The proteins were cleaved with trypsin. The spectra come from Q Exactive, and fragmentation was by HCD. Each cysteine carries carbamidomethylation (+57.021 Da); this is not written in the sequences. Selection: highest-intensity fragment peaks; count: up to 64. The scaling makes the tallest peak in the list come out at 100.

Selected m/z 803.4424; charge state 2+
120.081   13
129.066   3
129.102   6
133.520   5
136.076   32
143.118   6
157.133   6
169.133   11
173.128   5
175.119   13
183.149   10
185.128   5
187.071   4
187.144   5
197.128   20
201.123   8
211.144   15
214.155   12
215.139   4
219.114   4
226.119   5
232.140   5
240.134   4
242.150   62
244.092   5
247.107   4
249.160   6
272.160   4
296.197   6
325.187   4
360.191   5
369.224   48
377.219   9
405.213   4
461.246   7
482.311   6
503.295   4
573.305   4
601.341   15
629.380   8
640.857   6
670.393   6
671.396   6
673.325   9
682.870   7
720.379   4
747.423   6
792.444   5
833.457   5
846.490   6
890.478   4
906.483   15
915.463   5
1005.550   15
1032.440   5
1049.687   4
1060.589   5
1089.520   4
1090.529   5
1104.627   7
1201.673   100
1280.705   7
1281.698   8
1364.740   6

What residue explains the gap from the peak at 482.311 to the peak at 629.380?
The residue mass of phenylalanine (F) is 147.068, which matches the gap of 147.069.

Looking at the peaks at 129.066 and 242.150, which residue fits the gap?
Observed 113.084, residue mass 113.084, matched to leucine or isoleucine (L/I).

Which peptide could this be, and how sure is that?
* GALYPVVNYFIPPR: 99%

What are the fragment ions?
y(10) (1201.673) | b(3) (242.150) | y(3) (369.224) | immonium Y (136.076) | internal-PV (197.128) | b(6) (601.341) | y(7) (906.483) | y(8) (1005.550) | internal-IP (211.144) | y(1) (175.119) | immonium F (120.081) | a(3) (214.155) | internal-PV-CO (169.133) | internal-IP-CO (183.149) | a(4) (377.219) | y(5) (629.380) | y(11)^2 (682.870) | y(9) (1104.627) | internal-PVV (296.197) | y(4) (482.311) | internal-AL-CO (157.133) | y(11) (1364.740) | internal-YPV (360.191) | y(6) (792.444) | internal-AL (185.128) | b(4) (405.213) | internal-PVVNY (573.305) | b(2) (129.066)

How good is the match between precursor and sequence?
Calculated m/z 803.4430 implies an error of -0.8 ppm.